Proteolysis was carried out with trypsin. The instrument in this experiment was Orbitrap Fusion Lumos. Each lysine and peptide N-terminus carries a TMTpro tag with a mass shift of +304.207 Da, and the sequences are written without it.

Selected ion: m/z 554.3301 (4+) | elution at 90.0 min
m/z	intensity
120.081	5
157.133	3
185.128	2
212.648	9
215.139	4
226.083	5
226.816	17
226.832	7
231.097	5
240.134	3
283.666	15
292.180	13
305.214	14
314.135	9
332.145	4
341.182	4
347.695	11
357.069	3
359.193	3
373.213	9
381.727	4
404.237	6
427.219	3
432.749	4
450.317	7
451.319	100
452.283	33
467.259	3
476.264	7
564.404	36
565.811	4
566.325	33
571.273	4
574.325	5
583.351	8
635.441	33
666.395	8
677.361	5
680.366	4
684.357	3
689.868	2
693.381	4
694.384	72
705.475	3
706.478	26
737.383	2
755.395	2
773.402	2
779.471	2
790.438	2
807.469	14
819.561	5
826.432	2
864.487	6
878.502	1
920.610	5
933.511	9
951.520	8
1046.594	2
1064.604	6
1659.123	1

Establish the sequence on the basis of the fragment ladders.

Charge 4+ and m/z 554.3301 put the neutral mass of the precursor at 2213.291 Da.

y series from the C-terminal end, starting value H2O + H+ (19.018):
y1 451.319: +432.301 = K(+304.21)
y2 564.404: +113.085 = L/I
y3 635.441: +71.037 = A
y4 706.478: +71.037 = A
y5 819.561: +113.083 = L/I
y6 920.610: +101.049 = T
From: last y ion; to: whole peptide (MH+); difference: 1293.69 = a gap, left open

b-ion series, N-terminus onward, starting at 1.007 (a proton):
b1 452.283: +451.276 = F with the terminal +304.21
b2 566.325: +114.042 = N
b3 694.384: +128.059 = Q
b4 807.469: +113.085 = L/I
b5 864.487: +57.018 = G
b6 951.520: +87.033 = S
b7 1064.604: +113.084 = L/I

Between the cleavages of b 1064.604 and y 920.610, by the precursor mass: 230.09 = a gap (could be E + T, or M + V, in either order)

From these steps alone: FNQLGSL<230.09>TLAALK. Each L may be isoleucine.

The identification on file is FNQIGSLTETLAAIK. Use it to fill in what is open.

The gap of 230.09 is TE, calculated 230.090.
Peptide mass: 2213.292 Da (calculated).

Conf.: very high
Annotation:
  120.08 imm. F
  157.13 LA-CO internal
  185.13 LA internal
  215.14 LT internal
  231.10 TE internal
  305.21 intact tag
  314.14 TET-H2O internal
  332.15 TET internal
  359.19 GSLT internal
  451.32 y1
  452.28 b1
  564.40 y2
  566.33 b2
  635.44 y3
  666.40 a3
  677.36 b3-NH3
  694.38 b3
  706.48 y4
  779.47 a4
  790.44 b4-NH3
  807.47 b4
  819.56 y5
  864.49 b5
  920.61 y6
  933.51 b6-H2O
  951.52 b6
  1046.59 b7-H2O
  1064.60 b7